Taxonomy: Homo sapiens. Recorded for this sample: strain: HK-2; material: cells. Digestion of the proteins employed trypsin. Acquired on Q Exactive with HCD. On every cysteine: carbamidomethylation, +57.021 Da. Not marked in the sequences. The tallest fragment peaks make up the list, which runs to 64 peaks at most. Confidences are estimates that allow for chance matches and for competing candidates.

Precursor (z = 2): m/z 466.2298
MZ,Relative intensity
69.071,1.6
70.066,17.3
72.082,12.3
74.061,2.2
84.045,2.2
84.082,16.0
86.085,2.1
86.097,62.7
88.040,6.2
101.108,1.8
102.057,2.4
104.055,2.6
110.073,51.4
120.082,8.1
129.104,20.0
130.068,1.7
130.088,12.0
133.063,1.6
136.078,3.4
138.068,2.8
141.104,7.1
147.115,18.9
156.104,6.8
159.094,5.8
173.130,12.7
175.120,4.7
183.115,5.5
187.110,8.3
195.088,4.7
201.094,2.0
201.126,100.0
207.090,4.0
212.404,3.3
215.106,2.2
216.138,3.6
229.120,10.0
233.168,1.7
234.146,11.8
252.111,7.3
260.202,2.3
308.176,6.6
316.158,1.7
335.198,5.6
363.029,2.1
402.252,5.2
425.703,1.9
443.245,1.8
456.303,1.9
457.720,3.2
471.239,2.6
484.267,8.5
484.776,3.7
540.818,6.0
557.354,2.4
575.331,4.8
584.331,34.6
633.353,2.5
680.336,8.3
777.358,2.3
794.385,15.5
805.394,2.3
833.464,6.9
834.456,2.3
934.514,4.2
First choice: HNYDNLR
Confidence in the match: 0.40
Alternative assignments: something else, 0.60
Precursor neutral mass: 930.445 Da
Fragment assignments:
imm L/I 86.097
imm D 88.040
imm H 110.073
imm Y 136.078
y1 175.120
b2 252.111
y3 402.252
y5 680.336
y6-NH3 777.358
y6 794.385